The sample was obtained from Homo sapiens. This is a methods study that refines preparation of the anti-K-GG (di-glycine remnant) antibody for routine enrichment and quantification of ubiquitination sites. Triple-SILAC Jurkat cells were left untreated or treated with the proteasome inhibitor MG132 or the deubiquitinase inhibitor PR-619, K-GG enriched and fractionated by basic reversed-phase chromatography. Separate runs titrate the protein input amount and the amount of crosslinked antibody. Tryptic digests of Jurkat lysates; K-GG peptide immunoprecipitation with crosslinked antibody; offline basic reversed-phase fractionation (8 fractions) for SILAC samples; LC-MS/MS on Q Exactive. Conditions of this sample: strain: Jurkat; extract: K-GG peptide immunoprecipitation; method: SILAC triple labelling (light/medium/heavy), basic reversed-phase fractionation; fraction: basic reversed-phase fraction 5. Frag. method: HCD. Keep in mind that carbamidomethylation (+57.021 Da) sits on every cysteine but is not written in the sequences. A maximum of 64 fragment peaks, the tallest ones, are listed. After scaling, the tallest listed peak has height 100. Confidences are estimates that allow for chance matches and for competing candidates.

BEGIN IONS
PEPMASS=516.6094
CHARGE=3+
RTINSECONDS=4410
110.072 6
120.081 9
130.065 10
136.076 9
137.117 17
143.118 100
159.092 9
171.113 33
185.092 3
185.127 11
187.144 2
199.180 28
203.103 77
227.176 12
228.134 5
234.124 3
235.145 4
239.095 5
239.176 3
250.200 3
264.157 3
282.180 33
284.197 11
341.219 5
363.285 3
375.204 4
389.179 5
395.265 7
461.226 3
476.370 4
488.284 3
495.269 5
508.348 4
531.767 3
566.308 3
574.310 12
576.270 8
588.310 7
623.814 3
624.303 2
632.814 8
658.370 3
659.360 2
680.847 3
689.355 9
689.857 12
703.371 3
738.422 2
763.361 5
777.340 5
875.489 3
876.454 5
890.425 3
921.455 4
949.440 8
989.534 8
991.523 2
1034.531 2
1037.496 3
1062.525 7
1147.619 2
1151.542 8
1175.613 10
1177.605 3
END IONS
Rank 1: GLLINFIHHNWPS
Posterior probability: 0.99
PTMs: none | Elemental formula: C74H106N20O17 | Calculated monoisotopic mass: 1546.8045 Da | Bonds covered: 8 of 12 | Order taken from the database: G1-L2, H8-N10, P12-S13
Explained peaks: 110.072 [imm. H]; 120.081 [imm. F]; 143.118 [a2]; 159.092 [imm. W]; 171.113 [b2]; 185.092 [y2-H2O]; 199.180 [int. LL-CO]; 203.103 [y2]; 227.176 [int. LL]; 228.134 [int. IN]; 284.197 [b3]; 341.219 [int. LIN]; 375.204 [int. INF]; 389.179 [y3]; 488.284 [int. LINF]; 576.270 [y9^2]; 623.814 [y10-H2O^2]; 624.303 [y10-NH3^2]; 632.814 [y10^2]; 680.847 [y11-NH3^2]; 689.355 [y11^2]; 689.857 [y11^2 M+1]; 777.340 [y6]; 890.425 [y7]; 1037.496 [y8]; 1151.542 [y9]